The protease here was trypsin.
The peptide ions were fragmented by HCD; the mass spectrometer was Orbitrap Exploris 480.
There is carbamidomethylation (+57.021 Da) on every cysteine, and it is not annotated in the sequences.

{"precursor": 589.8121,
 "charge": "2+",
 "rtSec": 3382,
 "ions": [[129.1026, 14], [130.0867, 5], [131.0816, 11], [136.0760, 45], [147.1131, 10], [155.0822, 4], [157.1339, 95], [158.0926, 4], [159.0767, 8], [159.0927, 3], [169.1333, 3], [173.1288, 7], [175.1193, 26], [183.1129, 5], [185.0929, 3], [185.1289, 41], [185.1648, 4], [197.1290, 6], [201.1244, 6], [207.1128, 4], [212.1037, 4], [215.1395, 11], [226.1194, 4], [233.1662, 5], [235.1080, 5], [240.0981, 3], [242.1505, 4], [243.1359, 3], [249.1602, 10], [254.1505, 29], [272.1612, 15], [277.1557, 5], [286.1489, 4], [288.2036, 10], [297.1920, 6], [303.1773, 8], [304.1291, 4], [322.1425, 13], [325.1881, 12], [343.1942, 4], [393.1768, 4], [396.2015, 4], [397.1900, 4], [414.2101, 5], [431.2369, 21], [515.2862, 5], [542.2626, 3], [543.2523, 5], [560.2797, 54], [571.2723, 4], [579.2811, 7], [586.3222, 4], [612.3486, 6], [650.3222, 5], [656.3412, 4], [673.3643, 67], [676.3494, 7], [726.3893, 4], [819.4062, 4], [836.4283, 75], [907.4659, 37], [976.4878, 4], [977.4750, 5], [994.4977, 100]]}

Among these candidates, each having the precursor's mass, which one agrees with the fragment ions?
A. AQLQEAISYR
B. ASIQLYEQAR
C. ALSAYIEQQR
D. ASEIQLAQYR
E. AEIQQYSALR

Choice C (ALSAYIEQQR).

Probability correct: 99%
Fragment matches:
131.0816	SA-CO internal
136.0760	Y immonium
157.1339	a(2)
158.0926	y(1)-NH3
159.0767	SA internal
173.1288	LS-CO internal
175.1193	y(1)
183.1129	LS-H2O internal
185.1289	b(2)
201.1244	LS internal
207.1128	AY-CO internal
215.1395	IE-CO internal
235.1080	AY internal
243.1359	IE internal
249.1602	YI-CO internal
254.1505	b(3)-H2O
272.1612	b(3)
277.1557	YI internal
286.1489	y(2)-NH3
303.1773	y(2)
304.1291	SAY-H2O internal
322.1425	SAY internal
325.1881	b(4)-H2O
343.1942	b(4)
414.2101	y(3)-NH3
431.2369	y(3)
543.2523	y(4)-NH3
560.2797	y(4)
656.3412	y(5)-NH3
673.3643	y(5)
819.4062	y(6)-NH3
836.4283	y(6)
907.4659	y(7)
976.4878	y(8)-H2O
977.4750	y(8)-NH3
994.4977	y(8)